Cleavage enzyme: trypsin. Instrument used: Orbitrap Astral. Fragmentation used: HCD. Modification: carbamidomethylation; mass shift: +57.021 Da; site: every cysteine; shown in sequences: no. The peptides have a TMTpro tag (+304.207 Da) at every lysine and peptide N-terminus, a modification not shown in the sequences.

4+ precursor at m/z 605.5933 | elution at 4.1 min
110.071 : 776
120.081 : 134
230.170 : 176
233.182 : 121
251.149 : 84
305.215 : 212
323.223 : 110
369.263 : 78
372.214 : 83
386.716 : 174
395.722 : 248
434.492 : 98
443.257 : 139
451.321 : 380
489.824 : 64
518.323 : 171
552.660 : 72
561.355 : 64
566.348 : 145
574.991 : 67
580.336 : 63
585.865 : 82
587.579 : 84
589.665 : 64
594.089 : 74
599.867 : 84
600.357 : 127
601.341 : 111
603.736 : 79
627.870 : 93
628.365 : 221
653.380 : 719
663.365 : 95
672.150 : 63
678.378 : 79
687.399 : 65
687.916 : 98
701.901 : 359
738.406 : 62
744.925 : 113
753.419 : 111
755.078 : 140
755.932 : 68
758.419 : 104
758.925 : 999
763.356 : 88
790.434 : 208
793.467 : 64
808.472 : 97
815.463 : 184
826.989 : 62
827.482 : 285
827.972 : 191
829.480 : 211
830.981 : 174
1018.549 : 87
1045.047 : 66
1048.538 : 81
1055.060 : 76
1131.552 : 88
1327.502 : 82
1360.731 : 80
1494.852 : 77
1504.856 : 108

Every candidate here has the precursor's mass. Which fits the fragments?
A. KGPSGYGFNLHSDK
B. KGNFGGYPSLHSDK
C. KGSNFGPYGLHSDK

KGPSGYGFNLHSDK, candidate A.

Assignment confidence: confident
What each peak is: 758.925 = b9++, 110.071 = H immonium, 653.380 = y3+, 451.321 = y1+, 701.901 = b8++, 395.722 = y4++, 628.365 = b7++, 305.215 = tag ion, 790.434 = y4+, 815.463 = b10++, 386.716 = y4-H2O++, 518.323 = b5++, 566.348 = y2+, 443.257 = y5-H2O++, 120.081 = F immonium, 601.341 = parent-NH3++++, 599.867 = b6++, 251.149 = int LH, 369.263 = b1++, 589.665 = b11+++